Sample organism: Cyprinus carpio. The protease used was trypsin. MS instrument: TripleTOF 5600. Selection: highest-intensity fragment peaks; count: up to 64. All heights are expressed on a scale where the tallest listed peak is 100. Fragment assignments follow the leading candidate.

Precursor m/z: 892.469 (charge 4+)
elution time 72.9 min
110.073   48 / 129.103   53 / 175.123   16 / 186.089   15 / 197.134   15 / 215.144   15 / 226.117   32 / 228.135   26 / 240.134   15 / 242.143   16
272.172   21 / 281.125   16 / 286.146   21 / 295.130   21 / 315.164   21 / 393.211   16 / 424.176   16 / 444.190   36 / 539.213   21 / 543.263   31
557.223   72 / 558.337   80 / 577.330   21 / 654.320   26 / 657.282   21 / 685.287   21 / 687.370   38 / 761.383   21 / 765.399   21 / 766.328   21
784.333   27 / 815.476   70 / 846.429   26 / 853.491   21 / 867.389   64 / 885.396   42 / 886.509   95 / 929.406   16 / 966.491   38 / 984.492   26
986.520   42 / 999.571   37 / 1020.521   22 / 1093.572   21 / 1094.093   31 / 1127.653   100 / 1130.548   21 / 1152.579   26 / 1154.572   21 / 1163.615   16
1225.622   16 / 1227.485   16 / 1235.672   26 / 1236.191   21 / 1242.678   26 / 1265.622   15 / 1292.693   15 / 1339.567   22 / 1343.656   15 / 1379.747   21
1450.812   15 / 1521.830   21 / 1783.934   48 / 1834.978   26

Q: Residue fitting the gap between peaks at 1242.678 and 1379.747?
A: The gap is 137.069, which matches histidine (H), residue mass 137.059.

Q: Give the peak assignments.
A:
* 558.337 = y5
* 687.370 = y6 +E
* 815.476 = y7 +K
* 886.509 = y8 +A
* 1127.653 = y10 +QL
* 1242.678 = y11 +D
* 1379.747 = y12 +H
* 1521.830 = y14 +AA
* 1834.978 = y17 +EAL
* 986.520 = y18++ +H
* 1093.572 = y20++ +TL
* 1235.672 = y24++
* 557.223 = b5
* 685.287 = b6 +Q
* 784.333 = b7 +V
* 885.396 = b8 +T
* 1154.572 = b11 +VIG
* 1225.622 = b12 +A
* 424.176 = b4-H2O
* 539.213 = b5-H2O
* 766.328 = b7-H2O
* 867.389 = b8-H2O
* 1265.622 = b13-NH3
* 657.282 = a6
* 1783.934 = prec++
* 186.089 = internal GAG
* 228.135 = internal QV
* 110.073 = H immonium

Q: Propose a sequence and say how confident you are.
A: {"[Gln->pyro-Glu]-QSDKDQVTVIGAGVTLHEALAAHDQLAKEGVNIR": 0.99}

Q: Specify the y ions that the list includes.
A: y5, y6, y7, y8, y10, y11, y12, y14, y17, y18, y20 and y24.

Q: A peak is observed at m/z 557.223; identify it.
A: m/z 557.223 represents b5, namely the first 5 residues (QSDKD), charge 1+.

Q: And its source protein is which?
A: Transketolase (A0A8C2AFC8), residues 508 to 541 (other genes whose proteins hold it: 14).

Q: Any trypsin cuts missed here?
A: 2; cleavage was missed after K4 and K28.